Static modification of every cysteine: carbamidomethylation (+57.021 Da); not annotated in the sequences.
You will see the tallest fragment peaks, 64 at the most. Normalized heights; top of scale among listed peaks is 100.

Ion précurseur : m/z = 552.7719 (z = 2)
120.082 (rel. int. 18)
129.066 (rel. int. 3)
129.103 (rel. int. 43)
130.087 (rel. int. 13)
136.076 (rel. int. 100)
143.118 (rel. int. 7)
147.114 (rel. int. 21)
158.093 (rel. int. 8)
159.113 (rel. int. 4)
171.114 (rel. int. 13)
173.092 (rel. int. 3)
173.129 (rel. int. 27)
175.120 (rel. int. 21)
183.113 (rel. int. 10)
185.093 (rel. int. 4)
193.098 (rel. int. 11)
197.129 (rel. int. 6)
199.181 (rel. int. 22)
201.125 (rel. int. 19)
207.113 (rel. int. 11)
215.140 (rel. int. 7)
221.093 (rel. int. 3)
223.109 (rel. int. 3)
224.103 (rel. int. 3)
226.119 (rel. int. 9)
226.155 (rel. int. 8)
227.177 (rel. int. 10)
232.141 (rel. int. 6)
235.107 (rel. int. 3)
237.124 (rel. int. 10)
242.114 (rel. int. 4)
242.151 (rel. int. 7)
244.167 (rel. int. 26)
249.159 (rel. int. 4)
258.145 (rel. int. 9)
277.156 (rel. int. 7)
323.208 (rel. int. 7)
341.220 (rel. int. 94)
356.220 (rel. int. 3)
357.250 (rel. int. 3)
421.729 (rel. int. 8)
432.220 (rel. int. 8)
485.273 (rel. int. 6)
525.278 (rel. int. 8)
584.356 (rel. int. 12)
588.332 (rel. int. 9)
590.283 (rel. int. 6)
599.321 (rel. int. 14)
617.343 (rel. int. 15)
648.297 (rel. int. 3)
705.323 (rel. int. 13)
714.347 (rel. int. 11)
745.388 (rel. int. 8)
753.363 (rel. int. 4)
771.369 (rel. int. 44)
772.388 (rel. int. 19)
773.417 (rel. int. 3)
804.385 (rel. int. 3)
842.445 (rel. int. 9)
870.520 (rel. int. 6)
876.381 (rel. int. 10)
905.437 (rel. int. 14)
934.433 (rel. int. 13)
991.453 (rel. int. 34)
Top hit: LGYGDNGSPPK (firm)
Calculated mass: 1103.5247 Da | Backbone bonds with an ion: 9 of 10 | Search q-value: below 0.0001
Ion assignments:
m/z 129.103: y(1)-18
m/z 130.087: y(1)-17
m/z 136.076: Imm-Y
m/z 143.118: a(2)
m/z 147.114: y(1)
m/z 171.114: b(2)
m/z 185.093: int(SP)
m/z 193.098: int(GY-28)
m/z 221.093: int(GY)
m/z 224.103: int(GSP-18)
m/z 226.155: y(2)-18
m/z 242.114: int(GSP)
m/z 244.167: y(2)
m/z 323.208: y(3)-18
m/z 341.220: y(3)
m/z 485.273: y(5)
m/z 599.321: y(6)
m/z 714.347: y(7)
m/z 753.363: y(8)-18
m/z 771.369: y(8)
m/z 934.433: y(9)
m/z 991.453: y(10)

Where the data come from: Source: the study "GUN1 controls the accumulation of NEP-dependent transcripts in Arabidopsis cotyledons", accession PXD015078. Sample origin: Arabidopsis thaliana. Sample details: strain: Col-0; genotype: wild type; material: seedlings (cotyledons); treatment: lincomycin; time: 6 days after sowing; extract: soluble protein fraction. The protease here was trypsin. The mass spectrometer used for acquisition was Q Exactive.